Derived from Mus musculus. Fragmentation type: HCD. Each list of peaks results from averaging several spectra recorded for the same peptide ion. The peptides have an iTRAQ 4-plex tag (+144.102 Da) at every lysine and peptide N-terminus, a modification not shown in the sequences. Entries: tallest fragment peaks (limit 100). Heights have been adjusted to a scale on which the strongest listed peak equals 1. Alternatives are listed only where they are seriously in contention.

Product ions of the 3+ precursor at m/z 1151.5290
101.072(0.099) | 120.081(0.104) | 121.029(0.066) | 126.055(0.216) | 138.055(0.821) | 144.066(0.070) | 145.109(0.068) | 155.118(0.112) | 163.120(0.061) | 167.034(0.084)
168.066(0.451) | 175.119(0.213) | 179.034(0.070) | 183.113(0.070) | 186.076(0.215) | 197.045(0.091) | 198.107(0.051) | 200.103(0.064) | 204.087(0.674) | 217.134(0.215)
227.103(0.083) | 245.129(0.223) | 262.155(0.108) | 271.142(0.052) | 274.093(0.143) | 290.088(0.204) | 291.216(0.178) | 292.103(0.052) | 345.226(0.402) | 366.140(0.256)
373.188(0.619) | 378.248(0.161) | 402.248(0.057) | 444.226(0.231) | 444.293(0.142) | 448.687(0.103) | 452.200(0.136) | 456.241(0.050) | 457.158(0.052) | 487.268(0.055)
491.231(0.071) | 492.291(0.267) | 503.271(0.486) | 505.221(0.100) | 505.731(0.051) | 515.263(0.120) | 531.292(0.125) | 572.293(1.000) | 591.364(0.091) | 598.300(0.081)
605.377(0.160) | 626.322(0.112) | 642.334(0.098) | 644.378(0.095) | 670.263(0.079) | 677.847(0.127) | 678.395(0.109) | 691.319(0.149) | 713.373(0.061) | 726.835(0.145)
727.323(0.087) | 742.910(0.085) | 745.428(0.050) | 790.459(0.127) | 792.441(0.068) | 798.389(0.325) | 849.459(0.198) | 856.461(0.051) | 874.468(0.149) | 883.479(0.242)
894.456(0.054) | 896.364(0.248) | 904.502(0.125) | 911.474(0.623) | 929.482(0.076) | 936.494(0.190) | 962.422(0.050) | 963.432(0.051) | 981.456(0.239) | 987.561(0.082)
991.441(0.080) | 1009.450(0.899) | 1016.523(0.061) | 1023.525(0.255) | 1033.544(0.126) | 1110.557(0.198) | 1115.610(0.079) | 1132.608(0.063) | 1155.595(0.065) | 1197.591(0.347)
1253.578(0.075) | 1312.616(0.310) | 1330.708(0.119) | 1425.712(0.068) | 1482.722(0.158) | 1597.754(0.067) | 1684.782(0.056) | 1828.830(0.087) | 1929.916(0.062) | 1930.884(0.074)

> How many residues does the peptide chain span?
It contains 32 residues.

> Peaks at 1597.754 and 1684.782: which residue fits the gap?
Delta = 87.028; match: serine (S) (residue mass 87.032).

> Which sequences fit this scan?
RSDS(+79.97)PEIPFQAATGSSDGLDSSSSGNSFVGLR (98%)

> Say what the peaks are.
b4-H3PO4 (572.293); b7 (1009.450); b7-H3PO4 (911.474); internal PFQ (373.188); b3 (503.271); y3 (345.226); y12 (1197.591); b6-H3PO4 (798.389); y13 (1312.616); y10 (1023.525); b6 (896.364); a7 (981.456); internal PFQA (444.226); internal PF (245.129); internal PF-CO (217.134); y1 (175.119); y11 (1110.557); y8 (849.459); y9 (936.494); y15 (1482.722); b10^2 (691.319); b11^2 (726.835); y4 (444.293); b11-H3PO4^2 (677.847); internal PFQAA (515.263); y6 (678.395); imm. F (120.081); b6^2 (448.687); imm. Q (101.072); b10-H3PO4^2 (642.334); y5 (591.364); y19 (1828.830); internal PE (227.103); b7-H2O (991.441); b4 (670.263); b9 (1253.578); cleaved tag (145.109); y7 (792.441); y14 (1425.712); y16 (1597.754); b9-H3PO4 (1155.595); internal QA (200.103); y17 (1684.782); internal QAA (271.142); b7-H3PO4^2 (456.241)

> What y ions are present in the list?
y1, y3, y4, y5, y6, y7, y8, y9, y10, y11, y12, y13, y14, y15, y16, y17 and y19.

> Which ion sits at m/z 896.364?
The ion b6 gives the peak at m/z 896.364; it corresponds to the first 6 residues (RSDSPE), charge 1+.

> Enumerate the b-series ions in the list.
b3, b4, b6, b7, b9, b10 and b11.

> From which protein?
TP53-binding protein 1 (Tp53bp1, P70399), residues 1456 to 1487.